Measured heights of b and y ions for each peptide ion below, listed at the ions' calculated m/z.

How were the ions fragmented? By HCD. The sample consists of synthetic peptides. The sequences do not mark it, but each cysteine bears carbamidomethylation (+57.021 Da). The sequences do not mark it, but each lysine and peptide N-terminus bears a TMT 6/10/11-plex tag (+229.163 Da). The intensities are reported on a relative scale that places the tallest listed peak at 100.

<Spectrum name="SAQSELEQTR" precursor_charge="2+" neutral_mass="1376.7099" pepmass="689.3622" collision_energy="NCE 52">
<masses>175.1190 276.1666 317.2022 388.2009 388.2393 404.2252 516.2979 533.2678 603.3300 646.3519 732.3726 775.3945 845.4566 862.4265 974.4992</masses>
<heights>100 19 63 2 46 21 44 4 30 9 39 2 5 3 2</heights>
<assignment>"y1" "y2" "b1" "y6^2+" "b2" "y3" "b3" "y4" "b4" "y5" "b5" "y6" "b6" "y7" "b7"</assignment>
</Spectrum>

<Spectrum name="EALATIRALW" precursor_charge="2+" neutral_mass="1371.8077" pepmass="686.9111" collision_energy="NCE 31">
<masses>205.0972 318.1812 359.2128 430.2499 492.8056 528.3242 543.3340 584.8662 614.3711 658.4035 715.4188 759.4512 828.5028 830.4883 943.5724 1014.6095</masses>
<heights>22 16 54 36 82 23 32 100 28 17 29 10 11 25 27 41</heights>
<assignment>"y1" "y2" "b1" "b2" "b7^2+" "b8^2+" "b3" "b9^2+" "b4" "y5" "b5" "y6" "b6" "y7" "y8" "y9"</assignment>
</Spectrum>

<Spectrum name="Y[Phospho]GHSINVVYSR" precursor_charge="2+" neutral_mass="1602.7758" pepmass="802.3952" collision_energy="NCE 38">
<masses>175.1190 262.1510 425.2143 434.2018 473.1999 491.2233 524.2827 530.2213 540.7575 590.2917 623.3511 667.2803 737.3940 754.3123 850.4781 867.3964 937.5101 981.4393 1074.5691 1080.5077 1131.5906 1179.5760 1429.6715</masses>
<heights>70 19 33 8 30 100 23 14 65 25 11 23 26 7 14 10 32 26 11 12 23 10 15</heights>
<assignment>"y1" "y2" "y3" "b5^2+" "b1" "b6^2+" "y4" "b2" "b7^2+" "b8^2+" "y5" "b3" "y6" "b4" "y7" "b5" "y8" "b6" "y9" "b7" "y10" "b8" "b10"</assignment>
</Spectrum>

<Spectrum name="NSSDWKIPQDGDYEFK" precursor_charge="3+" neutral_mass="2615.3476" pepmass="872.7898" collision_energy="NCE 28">
<masses>344.2131 376.2757 431.2452 523.3442 588.8243 633.3041 645.3663 652.3867 664.3220 693.8927 757.9220 815.4501 819.3834 843.9462 899.4930 901.4597 987.4985 992.5327 1047.5127 1102.5254 1121.0469 1137.0781 1176.6414 1289.7255 1327.6367</masses>
<heights>3 12 2 8 26 30 84 2 19 3 10 100 2 3 2 29 27 24 4 4 3 2 2 5 15</heights>
<assignment>"b1" "y1" "b2" "y2" "b6^2+" "b4" "b7^2+" "y3" "y9^2+" "b8^2+" "b9^2+" "y4" "b5" "b11^2+" "y11^2+" "b12^2+" "y6" "y12^2+" "b14^2+" "y7" "b15^2+" "y15^2+" "b6" "b7" "y9"</assignment>
</Spectrum>

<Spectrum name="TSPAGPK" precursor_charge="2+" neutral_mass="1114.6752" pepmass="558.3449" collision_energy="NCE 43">
<masses>331.2179 376.2757 418.2499 473.3285 530.3500 586.3398 601.3871 643.3613 698.4398 785.4719</masses>
<heights>69 29 73 63 77 26 25 27 100 45</heights>
<assignment>"b1" "y1" "b2" "y2" "y3" "b4" "y4" "b5" "y5" "y6"</assignment>
</Spectrum>

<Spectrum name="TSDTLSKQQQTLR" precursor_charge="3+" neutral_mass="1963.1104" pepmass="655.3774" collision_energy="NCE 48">
<masses>175.1190 288.2030 331.2179 389.2507 418.2499 517.3093 533.2769 596.3529 609.3618 634.3245 645.3679 660.3822 665.9039 716.4277 724.4115 747.4086 773.4265 788.4408 834.4406 1217.7163</masses>
<heights>100 16 25 11 14 10 90 12 2 41 8 6 1 4 5 15 8 2 9 3</heights>
<assignment>"y1" "y2" "b1" "y3" "b2" "y4" "b3" "b7^2+" "y8^2+" "b4" "y5" "b8^2+" "y9^2+" "y10^2+" "b9^2+" "b5" "y6" "b10^2+" "b6" "y8"</assignment>
</Spectrum>

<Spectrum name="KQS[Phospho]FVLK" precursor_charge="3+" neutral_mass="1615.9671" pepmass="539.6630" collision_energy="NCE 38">
<masses>294.2177 294.7177 358.2470 376.2757 441.7462 489.3598 564.8146 587.4281 588.4282 621.3566 715.4867 735.4966</masses>
<heights>48 9 64 86 4 100 17 14 42 7 5 39</heights>
<assignment>"b1^2+" "y3^2+" "b2^2+" "y1" "b3^2+" "y2" "b5^2+" "b1" "y3" "b6^2+" "b2" "y4"</assignment>
</Spectrum>

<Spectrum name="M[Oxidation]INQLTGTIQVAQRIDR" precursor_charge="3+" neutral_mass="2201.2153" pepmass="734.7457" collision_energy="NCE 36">
<masses>175.1190 377.2056 403.2299 604.3326 628.8571 679.3810 732.3912 735.9230 799.9523 845.4752 856.9738 857.4952 913.5157 1014.5591</masses>
<heights>100 14 7 7 14 14 21 7 7 7 21 21 29 14</heights>
<assignment>"y1" "b1" "y3" "b3" "y11^2+" "y12^2+" "b4" "y13^2+" "y14^2+" "b5" "y15^2+" "y7" "y16^2+" "b16^2+"</assignment>
</Spectrum>